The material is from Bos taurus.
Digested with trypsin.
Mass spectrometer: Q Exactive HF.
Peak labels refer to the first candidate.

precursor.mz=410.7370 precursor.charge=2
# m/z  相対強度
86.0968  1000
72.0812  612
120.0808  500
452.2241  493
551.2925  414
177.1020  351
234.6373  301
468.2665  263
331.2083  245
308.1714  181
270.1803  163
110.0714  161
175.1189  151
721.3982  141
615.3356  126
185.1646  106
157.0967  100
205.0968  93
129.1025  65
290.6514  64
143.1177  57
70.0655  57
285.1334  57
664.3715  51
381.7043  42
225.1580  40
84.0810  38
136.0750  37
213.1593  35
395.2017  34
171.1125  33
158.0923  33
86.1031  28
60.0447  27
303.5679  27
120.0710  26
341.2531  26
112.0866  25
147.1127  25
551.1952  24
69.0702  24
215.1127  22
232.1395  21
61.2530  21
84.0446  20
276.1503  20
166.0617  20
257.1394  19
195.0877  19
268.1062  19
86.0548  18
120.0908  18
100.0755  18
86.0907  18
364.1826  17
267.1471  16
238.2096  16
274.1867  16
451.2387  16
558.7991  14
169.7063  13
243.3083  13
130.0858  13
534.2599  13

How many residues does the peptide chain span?
The peptide is 8 residues long.

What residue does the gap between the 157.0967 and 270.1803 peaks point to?
The interval measures 113.0836 and matches leucine or isoleucine (L/I), residue mass 113.0841.

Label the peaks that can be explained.
86.0968 (L/I immonium), 72.0812 (V immonium), 452.2241 (y4), 551.2925 (y5), 270.1803 (b3), 175.1189 (y1), 721.3982 (y7), 185.1646 (int. IV-CO), 157.0967 (b2), 129.1025 (a2), 143.1177 (int. GI-CO), 664.3715 (y6), 136.0750 (Y immonium), 213.1593 (int. IV), 395.2017 (y3), 171.1125 (int. GI), 158.0923 (y1-NH3), 112.0866 (R-NH3 immonium), 215.1127 (y2-NH3), 232.1395 (y2), 276.1503 (y5++), 534.2599 (y5-NH3)

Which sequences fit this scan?
VGIVGYGR
P(correct): 99%

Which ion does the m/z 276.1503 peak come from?
You are looking at y5++ at m/z 276.1503, which corresponds to the last 5 residues (VGYGR), charge 2+.

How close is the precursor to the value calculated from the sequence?
The m/z calculates to 410.7374, so the error is -1.0 ppm.

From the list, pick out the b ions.
b2 and b3.